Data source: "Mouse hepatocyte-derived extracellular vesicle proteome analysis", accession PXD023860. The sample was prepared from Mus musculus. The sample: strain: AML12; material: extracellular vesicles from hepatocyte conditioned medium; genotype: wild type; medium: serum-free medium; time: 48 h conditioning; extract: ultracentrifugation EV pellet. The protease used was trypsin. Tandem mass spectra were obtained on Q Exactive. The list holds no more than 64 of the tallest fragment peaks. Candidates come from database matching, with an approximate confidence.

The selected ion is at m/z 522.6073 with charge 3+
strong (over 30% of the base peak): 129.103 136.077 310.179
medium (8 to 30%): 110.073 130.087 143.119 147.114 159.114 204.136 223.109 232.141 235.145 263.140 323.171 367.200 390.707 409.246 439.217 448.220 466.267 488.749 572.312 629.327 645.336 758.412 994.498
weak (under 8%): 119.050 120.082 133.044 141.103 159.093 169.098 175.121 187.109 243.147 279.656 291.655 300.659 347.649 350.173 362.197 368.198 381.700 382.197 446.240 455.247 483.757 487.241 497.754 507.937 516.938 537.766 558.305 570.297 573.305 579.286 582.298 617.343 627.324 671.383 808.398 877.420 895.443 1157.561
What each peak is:
ion	m/z
y1	147.114
y2	310.179
y3	409.246
y4	572.312
y5	671.383
y6	758.412
b4	558.305
b4++	279.656
b5	645.336
b5++	323.171
b6	808.398
b7	895.443
b7++	448.220
b8	994.498
b8++	497.754
b9	1157.561
b9++	579.286
y1-H2O	129.103
y1-NH3	130.087
b5-H2O	627.324
b7-H2O	877.420
b7-H2O++	439.217
b8-H2O++	488.749
a5	617.343
prec-NH3+++	516.938
internal SV-CO	159.114
internal SV-H2O	169.098
internal SV	187.109
internal VY-CO	235.145
internal VY	263.140
internal YSV	350.173
Imm-Y	136.077
Likeliest peptide: (+57.02)-SRKESYSVYVYK
ID confidence: 0.55
Other possibilities: SRK(+57.02)ESYSVYVYK - 0.15; SRKE(+57.02)SYSVYVYK - 0.05